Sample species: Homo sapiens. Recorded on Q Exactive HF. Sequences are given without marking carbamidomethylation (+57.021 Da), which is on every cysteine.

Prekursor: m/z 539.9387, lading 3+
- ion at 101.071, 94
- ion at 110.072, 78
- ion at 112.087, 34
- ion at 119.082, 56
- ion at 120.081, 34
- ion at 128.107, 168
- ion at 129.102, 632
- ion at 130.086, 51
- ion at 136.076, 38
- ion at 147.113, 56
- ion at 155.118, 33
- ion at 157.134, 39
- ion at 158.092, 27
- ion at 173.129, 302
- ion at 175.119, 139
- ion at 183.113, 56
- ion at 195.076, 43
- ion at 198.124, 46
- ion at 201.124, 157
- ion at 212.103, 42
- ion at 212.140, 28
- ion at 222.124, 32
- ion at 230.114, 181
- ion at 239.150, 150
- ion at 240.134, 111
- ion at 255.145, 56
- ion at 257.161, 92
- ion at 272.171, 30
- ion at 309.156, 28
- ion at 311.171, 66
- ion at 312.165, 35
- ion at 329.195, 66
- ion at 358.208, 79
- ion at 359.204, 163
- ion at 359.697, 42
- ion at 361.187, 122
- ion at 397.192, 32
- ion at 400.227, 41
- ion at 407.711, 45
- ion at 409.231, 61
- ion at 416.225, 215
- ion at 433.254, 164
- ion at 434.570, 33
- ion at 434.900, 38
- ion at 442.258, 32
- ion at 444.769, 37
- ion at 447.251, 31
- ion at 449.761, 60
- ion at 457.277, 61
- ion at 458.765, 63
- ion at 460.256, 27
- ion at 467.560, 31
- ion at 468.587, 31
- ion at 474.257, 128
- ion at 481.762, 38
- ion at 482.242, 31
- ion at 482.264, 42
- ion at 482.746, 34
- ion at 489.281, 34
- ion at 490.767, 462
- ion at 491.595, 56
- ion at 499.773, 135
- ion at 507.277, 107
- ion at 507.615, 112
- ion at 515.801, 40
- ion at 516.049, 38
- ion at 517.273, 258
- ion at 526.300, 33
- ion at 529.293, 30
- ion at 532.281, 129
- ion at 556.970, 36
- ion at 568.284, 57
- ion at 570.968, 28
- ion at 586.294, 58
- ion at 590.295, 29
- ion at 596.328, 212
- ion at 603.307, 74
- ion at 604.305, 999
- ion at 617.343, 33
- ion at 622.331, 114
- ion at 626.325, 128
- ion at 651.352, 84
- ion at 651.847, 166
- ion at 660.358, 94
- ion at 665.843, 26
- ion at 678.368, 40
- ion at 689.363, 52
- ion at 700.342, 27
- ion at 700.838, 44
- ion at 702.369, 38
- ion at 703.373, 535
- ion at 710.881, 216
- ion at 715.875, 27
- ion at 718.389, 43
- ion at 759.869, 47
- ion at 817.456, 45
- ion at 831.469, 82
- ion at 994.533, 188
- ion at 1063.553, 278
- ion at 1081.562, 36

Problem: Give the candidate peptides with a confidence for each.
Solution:
- VTQKS[+79.9663]YKVSTSGPR: 0.99

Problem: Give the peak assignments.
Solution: imm(Q) = 101.071, imm(R-NH3) = 112.087, imm(Y) = 136.076, y(1)-NH3 = 158.092, a(2) = 173.129, y(1) = 175.119, b(2)-H2O = 183.113, b(2) = 201.124, internal TQ-H2O = 212.103, internal TQ = 230.114, y(2)-NH3 = 255.145, internal QK = 257.161, y(2) = 272.171, b(3)-H2O = 311.171, internal TQK = 358.208, b(7)-H3PO4²⁺ = 409.231, y(4) = 416.225, b(4) = 457.277, b(8)-H3PO4²⁺ = 458.765, prec-H3PO4³⁺ = 507.277, prec-H3PO4³⁺ 13C = 507.615, y(5) = 517.273, b(5)-H3PO4 = 526.300, y(10)-H3PO4²⁺ = 532.281, y(6)-H2O = 586.294, b(11)-H3PO4²⁺ = 596.328, y(6) = 604.305, y(12)-H3PO4²⁺ = 660.358, b(6)-H3PO4 = 689.363, y(12)-H2O²⁺ = 700.342, y(12)-NH3²⁺ = 700.838, y(7) = 703.373, y(13)-H3PO4²⁺ = 710.881, y(13)²⁺ = 759.869, b(7)-H3PO4 = 817.456, y(8) = 831.469, y(9) = 994.533, y(10)-H3PO4 = 1063.553

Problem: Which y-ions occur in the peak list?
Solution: y1, y2, y4, y5, y6, y7, y8, y9 and y13.

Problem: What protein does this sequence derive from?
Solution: Keratin, type II cytoskeletal 8 (KRT8, P05787), residues 5 to 18.